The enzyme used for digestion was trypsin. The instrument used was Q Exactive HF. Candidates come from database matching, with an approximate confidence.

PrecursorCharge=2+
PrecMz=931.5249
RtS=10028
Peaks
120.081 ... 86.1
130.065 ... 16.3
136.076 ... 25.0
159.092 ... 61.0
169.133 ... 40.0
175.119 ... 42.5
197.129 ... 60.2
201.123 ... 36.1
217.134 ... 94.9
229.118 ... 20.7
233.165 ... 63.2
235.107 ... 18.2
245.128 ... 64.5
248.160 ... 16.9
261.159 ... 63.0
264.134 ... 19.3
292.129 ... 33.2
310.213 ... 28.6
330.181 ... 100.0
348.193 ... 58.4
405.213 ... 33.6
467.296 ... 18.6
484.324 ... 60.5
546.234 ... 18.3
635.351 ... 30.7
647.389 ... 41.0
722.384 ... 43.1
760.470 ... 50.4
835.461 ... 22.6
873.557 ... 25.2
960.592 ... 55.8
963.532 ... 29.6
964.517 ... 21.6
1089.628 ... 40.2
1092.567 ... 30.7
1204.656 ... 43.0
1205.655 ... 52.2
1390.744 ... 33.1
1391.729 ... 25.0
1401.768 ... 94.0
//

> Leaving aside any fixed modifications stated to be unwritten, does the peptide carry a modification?
Modifications to report: none.

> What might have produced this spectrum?
IFSLPVIEQISPYLSR
Confidence in the match: 0.99

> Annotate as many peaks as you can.
y1 at 175.119 | y5 at 635.351 | y6 at 722.384 | y7 at 835.461 | y8 at 963.532 | y9 at 1092.567 | y10 at 1205.655 | y12 at 1401.768 | b2 at 261.159 | b3 at 348.193 | y2-NH3 at 245.128 | b3-H2O at 330.181 | a2 at 233.165 | int(PV-CO) at 169.133 | int(PV) at 197.129 | int(SL) at 201.123 | int(FS) at 235.107 | int(LPV) at 310.213 | imm F at 120.081 | imm Y at 136.076
Likely co-fragmented peptide: VEPFWDESIIYPLVR, charge 2, m/z 931.99; its peaks: b2 at 229.118 | y4 at 484.324 | y5 at 647.389 | y6 at 760.470 | y7 at 873.557 | y8 at 960.592 | y9 at 1089.628 | y10 at 1204.656 | y11 at 1390.744